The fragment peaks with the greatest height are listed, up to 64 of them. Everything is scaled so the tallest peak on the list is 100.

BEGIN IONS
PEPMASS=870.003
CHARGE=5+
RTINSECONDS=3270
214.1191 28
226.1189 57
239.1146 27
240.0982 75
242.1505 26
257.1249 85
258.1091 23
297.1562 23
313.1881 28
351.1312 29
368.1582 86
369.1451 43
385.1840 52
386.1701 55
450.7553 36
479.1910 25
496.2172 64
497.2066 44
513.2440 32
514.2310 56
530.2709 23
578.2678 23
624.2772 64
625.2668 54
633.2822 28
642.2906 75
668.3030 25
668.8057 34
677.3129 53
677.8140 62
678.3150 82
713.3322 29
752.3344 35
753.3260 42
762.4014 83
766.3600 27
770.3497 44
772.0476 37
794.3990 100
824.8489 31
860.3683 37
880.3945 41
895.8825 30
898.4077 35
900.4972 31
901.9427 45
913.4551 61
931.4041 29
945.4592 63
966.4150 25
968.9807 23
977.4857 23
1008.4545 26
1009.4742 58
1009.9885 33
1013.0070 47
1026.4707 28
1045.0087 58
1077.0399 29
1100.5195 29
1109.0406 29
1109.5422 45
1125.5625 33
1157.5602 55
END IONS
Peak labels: -
Putative IDs: no confident match
Observed mass: 4344.979 Da

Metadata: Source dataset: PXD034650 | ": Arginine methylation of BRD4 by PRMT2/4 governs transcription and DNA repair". Organism of origin: Homo sapiens. Recorded for this sample: strain: HEK293T; material: Myc-BRD4 immunoprecipitate gel band; genotype: overexpression of Myc-BRD4. Digestion enzyme: trypsin. The measurements used Orbitrap Fusion Lumos as the mass spectrometer and HCD for fragmentation.